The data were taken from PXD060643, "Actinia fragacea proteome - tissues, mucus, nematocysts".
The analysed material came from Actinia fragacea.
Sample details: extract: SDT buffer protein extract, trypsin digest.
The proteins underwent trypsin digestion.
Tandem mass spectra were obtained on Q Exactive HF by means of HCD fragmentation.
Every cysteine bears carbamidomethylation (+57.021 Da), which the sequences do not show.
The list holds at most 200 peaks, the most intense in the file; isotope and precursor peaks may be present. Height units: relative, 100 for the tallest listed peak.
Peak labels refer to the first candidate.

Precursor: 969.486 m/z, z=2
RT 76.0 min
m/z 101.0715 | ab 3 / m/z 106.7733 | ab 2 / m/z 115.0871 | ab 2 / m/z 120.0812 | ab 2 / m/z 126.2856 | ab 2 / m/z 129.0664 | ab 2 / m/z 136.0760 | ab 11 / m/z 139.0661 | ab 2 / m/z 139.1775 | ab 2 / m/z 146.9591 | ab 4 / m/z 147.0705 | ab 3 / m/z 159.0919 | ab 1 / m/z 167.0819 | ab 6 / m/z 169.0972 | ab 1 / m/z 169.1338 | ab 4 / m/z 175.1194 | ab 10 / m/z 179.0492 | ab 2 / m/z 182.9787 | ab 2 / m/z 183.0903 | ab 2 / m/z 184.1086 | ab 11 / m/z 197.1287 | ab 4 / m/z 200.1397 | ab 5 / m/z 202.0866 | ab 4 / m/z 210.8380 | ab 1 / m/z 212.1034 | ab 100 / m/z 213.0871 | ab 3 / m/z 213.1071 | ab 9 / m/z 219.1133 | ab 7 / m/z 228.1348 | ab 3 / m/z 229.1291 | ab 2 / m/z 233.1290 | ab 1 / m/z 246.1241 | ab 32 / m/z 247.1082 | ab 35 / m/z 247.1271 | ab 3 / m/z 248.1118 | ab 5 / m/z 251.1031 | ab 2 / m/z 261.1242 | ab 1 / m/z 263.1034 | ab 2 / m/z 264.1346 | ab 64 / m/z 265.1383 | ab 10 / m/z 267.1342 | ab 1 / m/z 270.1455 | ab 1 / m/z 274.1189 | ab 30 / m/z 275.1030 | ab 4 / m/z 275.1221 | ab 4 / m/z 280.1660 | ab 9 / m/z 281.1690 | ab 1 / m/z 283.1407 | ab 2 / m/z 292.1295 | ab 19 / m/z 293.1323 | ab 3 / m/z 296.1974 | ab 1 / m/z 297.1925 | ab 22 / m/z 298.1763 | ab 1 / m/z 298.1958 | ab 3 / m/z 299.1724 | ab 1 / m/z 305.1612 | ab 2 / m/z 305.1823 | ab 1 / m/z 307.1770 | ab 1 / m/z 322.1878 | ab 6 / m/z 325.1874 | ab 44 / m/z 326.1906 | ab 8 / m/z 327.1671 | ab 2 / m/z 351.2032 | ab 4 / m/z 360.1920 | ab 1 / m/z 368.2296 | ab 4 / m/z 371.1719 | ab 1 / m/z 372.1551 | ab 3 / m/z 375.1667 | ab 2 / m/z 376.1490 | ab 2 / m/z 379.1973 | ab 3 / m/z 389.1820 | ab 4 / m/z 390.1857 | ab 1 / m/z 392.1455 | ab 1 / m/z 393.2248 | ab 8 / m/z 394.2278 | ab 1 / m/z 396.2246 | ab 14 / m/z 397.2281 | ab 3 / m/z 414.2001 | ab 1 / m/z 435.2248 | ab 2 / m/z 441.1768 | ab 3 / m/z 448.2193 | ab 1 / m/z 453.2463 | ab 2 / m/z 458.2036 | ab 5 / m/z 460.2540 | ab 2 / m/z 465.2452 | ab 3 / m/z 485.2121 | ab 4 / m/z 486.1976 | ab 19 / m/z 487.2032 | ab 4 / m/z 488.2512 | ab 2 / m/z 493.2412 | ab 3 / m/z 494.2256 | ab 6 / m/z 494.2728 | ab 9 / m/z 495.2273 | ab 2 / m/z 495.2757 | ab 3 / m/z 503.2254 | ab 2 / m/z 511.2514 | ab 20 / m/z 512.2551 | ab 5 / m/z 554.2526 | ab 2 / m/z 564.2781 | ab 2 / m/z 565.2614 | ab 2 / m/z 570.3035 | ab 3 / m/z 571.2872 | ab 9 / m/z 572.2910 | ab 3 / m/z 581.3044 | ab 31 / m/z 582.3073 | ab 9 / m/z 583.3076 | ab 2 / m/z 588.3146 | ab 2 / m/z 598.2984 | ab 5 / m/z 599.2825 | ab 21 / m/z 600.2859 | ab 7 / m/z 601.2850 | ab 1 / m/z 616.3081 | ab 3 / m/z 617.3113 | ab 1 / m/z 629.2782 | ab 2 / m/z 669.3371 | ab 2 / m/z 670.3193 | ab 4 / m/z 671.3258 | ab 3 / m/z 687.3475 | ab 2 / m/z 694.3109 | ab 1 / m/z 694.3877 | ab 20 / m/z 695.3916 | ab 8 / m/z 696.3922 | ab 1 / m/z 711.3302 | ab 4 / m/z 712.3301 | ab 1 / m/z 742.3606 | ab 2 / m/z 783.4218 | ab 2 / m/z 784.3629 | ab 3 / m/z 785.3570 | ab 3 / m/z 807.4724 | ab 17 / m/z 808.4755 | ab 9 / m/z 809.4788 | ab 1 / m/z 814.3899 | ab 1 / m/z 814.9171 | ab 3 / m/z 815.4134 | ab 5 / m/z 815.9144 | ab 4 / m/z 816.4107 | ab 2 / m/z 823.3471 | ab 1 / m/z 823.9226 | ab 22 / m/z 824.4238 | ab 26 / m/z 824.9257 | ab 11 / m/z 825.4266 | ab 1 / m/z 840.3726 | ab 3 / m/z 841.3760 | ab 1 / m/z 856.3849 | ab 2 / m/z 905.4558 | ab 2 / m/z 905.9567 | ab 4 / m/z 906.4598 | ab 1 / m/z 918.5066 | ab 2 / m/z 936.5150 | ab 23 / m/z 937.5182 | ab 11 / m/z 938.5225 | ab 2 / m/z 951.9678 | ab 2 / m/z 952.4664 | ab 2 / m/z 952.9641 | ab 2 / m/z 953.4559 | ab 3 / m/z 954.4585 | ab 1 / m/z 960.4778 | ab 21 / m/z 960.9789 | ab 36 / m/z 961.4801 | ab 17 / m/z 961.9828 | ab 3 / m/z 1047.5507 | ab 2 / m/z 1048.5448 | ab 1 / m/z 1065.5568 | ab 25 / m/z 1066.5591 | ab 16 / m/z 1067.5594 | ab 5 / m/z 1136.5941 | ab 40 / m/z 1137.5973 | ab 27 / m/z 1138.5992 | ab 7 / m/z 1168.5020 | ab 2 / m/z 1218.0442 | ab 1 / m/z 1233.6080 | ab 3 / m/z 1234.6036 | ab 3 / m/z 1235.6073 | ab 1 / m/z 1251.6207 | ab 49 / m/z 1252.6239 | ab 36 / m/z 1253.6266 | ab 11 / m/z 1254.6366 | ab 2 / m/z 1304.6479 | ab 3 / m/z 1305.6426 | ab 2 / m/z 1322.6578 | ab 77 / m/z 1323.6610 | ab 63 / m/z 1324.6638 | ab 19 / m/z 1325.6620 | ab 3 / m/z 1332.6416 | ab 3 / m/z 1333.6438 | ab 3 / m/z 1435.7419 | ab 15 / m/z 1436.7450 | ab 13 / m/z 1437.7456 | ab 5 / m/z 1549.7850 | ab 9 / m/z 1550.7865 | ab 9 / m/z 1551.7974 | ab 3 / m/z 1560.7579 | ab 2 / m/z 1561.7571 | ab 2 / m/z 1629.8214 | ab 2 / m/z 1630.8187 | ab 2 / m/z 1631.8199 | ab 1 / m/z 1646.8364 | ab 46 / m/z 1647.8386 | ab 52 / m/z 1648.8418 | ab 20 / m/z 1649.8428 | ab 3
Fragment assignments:
| m/z | ion |
|---|---|
| 175.1194 | y1 |
| 322.1878 | y2 |
| 393.2248 | y3 |
| 494.2728 | y4 |
| 581.3044 | y5 |
| 694.3877 | y6 |
| 807.4724 | y7 |
| 936.5150 | y8 |
| 1065.5568 | y9 |
| 1136.5941 | y10 |
| 1251.6207 | y11 |
| 1322.6578 | y12 |
| 1435.7419 | y13 |
| 1549.7850 | y14 |
| 1646.8364 | y15 |
| 823.9226 | y15++ |
| 905.4558 | y16++ |
| 292.1295 | b2 |
| 389.1820 | b3 |
| 503.2254 | b4 |
| 616.3081 | b5 |
| 687.3475 | b6 |
| 305.1612 | y2-NH3 |
| 564.2781 | y5-NH3 |
| 918.5066 | y8-H2O |
| 1047.5507 | y9-H2O |
| 1233.6080 | y11-H2O |
| 1304.6479 | y12-H2O |
| 1629.8214 | y15-NH3 |
| 814.9171 | y15-H2O++ |
| 815.4134 | y15-NH3++ |
| 274.1189 | b2-H2O |
| 275.1030 | b2-NH3 |
| 371.1719 | b3-H2O |
| 372.1551 | b3-NH3 |
| 485.2121 | b4-H2O |
| 486.1976 | b4-NH3 |
| 598.2984 | b5-H2O |
| 599.2825 | b5-NH3 |
| 669.3371 | b6-H2O |
| 670.3193 | b6-NH3 |
| 784.3629 | b7-H2O |
| 856.3849 | b8-NH3 |
| 101.0715 | a1 |
| 264.1346 | a2 |
| 588.3146 | a5 |
| 960.4778 | precursor-H2O++ |
| 960.9789 | precursor-NH3++ |
| 184.1086 | int PN-CO |
| 200.1397 | int NI-CO |
| 212.1034 | int PN |
| 219.1133 | int AF |
| 228.1348 | int NI |
| 233.1290 | int YP-CO |
| 261.1242 | int YP |
| 299.1724 | int NIA |
| 325.1874 | int PNI |
| 375.1667 | int YPN |
| 396.2246 | int PNIA |
| 414.2001 | int NIAD |
| 488.2512 | int YPNI |
| 511.2514 | int PNIAD |
| 120.0812 | imm F |
| 136.0760 | imm Y |
| 213.1071 | int PN isotope |
| 265.1383 | a2 isotope |
| 275.1221 | b2-H2O isotope |
| 293.1323 | b2 isotope |
| 326.1906 | int PNI isotope |
| 390.1857 | b3 isotope |
| 394.2278 | y3 isotope |
| 397.2281 | int PNIA isotope |
| 487.2032 | b4-NH3 isotope |
| 495.2757 | y4 isotope |
| 512.2551 | int PNIAD isotope |
| 582.3073 | y5 isotope |
| 583.3076 | y5 2nd isotope |
| 600.2859 | b5-NH3 isotope |
| 601.2850 | b5-NH3 2nd isotope |
| 617.3113 | b5 isotope |
| 671.3258 | b6-NH3 isotope |
| 695.3916 | y6 isotope |
| 696.3922 | y6 2nd isotope |
| 808.4755 | y7 isotope |
| 809.4788 | y7 2nd isotope |
| 815.9144 | y15-NH3++ isotope |
| 816.4107 | y15-NH3++ 2nd isotope |
| 824.4238 | y15++ isotope |
| 824.9257 | y15++ 2nd isotope |
| 825.4266 | y15++ 3rd isotope |
| 905.9567 | y16++ isotope |
| 906.4598 | y16++ 2nd isotope |
| 937.5182 | y8 isotope |
| 938.5225 | y8 2nd isotope |
| 961.4801 | precursor-NH3++ isotope |
| 961.9828 | precursor-NH3++ 2nd isotope |
| 1048.5448 | y9-H2O isotope |
| 1066.5591 | y9 isotope |
| 1067.5594 | y9 2nd isotope |
| 1137.5973 | y10 isotope |
| 1138.5992 | y10 2nd isotope |
| 1234.6036 | y11-H2O isotope |
| 1235.6073 | y11-H2O 2nd isotope |
| 1252.6239 | y11 isotope |
| 1253.6266 | y11 2nd isotope |
| 1254.6366 | y11 3rd isotope |
| 1305.6426 | y12-H2O isotope |
| 1323.6610 | y12 isotope |
| 1324.6638 | y12 2nd isotope |
| 1325.6620 | y12 3rd isotope |
| 1436.7450 | y13 isotope |
| 1437.7456 | y13 2nd isotope |
| 1550.7865 | y14 isotope |
| 1551.7974 | y14 2nd isotope |
| 1630.8187 | y15-NH3 isotope |
| 1631.8199 | y15-NH3 2nd isotope |
| 1647.8386 | y15 isotope |
| 1648.8418 | y15 2nd isotope |
| 1649.8428 | y15 3rd isotope |
Proposed peptide: QYPNIADAEELLSTAFR [99%]
Modifications: none | Bond coverage: 16 of 16 | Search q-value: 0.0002 | Source protein: Uncharacterized protein LOC116306116 (LOC116306116, A0A6P8IXB5) | Residues: 528-544 | Measured neutral mass: 1936.957 Da | Residues the ladder does not order: none